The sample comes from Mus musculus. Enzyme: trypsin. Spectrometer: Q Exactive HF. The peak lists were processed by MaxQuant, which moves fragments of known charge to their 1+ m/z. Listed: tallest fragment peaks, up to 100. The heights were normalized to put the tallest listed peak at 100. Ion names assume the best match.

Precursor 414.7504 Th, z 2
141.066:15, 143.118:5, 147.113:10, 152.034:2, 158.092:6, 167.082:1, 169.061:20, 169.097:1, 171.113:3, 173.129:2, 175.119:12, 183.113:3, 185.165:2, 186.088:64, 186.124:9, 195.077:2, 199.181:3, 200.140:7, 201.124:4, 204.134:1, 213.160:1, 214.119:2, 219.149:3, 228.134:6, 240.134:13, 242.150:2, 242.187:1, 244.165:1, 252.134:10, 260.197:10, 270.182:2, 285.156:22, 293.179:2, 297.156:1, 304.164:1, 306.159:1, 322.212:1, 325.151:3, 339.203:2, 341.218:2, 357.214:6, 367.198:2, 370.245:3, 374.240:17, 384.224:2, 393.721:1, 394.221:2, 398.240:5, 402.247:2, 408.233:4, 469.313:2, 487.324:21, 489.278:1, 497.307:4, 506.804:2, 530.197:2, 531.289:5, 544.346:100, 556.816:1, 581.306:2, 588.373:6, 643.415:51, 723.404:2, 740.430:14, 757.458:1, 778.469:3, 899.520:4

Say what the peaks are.
y5 (544.346); b2 (186.088); y6 (643.415); b3 (285.156); y4 (487.324); b2-NH3 (169.061); y3 (374.240); y7-NH3 (740.430); y1 (147.113); y2 (260.197); internal NV-CO (186.124); internal LN-CO (200.140); internal LN (228.134); a2 (158.092); y3-NH3 (357.214); internal GLNL (398.240); internal GL-CO (143.118); b4-NH3 (325.151); internal GL (171.113); internal NVGL (384.224); internal NV (214.119); internal VGL (270.182); internal LNL (341.218); y4-H2O (469.313); y7 (757.458); y6²⁺ (322.212); y4²⁺ (244.165); y2-H2O (242.187)

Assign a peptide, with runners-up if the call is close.
ANVGLNLK
Match confidence: 99%

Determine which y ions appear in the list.
y1, y2, y3, y4, y5, y6 and y7.